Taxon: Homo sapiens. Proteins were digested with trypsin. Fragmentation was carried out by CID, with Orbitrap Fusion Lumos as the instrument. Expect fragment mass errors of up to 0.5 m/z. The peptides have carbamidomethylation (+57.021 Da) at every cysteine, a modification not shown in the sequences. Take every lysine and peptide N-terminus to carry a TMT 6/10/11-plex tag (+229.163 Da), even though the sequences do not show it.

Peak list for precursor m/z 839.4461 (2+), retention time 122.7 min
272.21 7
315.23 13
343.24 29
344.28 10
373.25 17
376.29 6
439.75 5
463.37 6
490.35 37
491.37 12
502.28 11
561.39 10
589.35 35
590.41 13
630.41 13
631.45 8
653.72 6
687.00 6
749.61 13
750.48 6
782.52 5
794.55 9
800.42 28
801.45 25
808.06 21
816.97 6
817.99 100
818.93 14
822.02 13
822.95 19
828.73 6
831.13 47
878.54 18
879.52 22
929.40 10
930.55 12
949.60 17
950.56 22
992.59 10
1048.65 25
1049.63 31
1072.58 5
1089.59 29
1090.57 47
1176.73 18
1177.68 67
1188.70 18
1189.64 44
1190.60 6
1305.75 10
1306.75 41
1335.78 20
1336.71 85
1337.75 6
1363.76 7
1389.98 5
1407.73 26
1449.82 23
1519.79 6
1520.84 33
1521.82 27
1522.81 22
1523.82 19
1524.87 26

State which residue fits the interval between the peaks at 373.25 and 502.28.
A gap of 129.03 fits glutamate (E), residue mass 129.04.

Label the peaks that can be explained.
y2 +PR (272.21), y3 +T (373.25), y4 +E (502.28), y5 +Q (630.41), y7 +AV (800.42), y8 +E (929.40), y9 +C (1089.59), y10 +V (1188.70), y11 +F (1335.78), b1 +L (343.24), b2 +F (490.35), b3 +V (589.35), b4 +C (749.61), b5 +E (878.54), b6 +A (949.60), b7 +V (1048.65), b8 +Q (1176.73), b9 +E (1305.75), y7-H2O (782.52), y9-NH3 (1072.58), a1 (315.23), a3 (561.39), b2 13C (491.37), b3 13C (590.41), b4 13C (750.48)

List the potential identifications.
{"LFVCEAVQETPR": "near certain"}

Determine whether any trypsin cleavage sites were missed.
None were missed.

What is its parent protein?
Intraflagellar transport protein 140 homolog (IFT140, Q96RY7), residues 660 to 671.